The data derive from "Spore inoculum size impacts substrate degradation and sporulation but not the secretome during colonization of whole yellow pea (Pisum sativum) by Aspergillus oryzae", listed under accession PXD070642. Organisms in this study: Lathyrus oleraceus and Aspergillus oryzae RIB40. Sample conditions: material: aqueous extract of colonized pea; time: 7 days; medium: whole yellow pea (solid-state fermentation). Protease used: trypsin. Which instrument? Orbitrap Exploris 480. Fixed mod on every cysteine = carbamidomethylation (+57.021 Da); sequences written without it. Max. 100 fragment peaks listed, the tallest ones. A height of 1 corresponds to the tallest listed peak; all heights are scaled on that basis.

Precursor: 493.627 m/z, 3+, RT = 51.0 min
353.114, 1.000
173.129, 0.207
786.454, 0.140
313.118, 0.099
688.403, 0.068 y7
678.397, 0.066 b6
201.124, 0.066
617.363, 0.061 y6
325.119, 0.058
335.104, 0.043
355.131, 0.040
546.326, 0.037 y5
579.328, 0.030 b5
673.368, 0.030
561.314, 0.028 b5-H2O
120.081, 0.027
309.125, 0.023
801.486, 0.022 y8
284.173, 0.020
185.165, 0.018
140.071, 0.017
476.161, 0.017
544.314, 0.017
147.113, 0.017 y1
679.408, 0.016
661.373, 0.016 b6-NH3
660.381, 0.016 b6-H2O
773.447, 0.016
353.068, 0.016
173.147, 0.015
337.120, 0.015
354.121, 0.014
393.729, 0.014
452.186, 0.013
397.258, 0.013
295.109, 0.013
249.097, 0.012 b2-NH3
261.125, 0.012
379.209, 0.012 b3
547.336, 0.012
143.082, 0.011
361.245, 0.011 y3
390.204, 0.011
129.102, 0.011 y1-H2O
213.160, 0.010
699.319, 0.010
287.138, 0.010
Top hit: QHLSIVLAAGQTIK - very high
Chemical formula: C66H115N19O19 | Bond coverage: 8 of 13 | Protein's organism: Aspergillus oryzae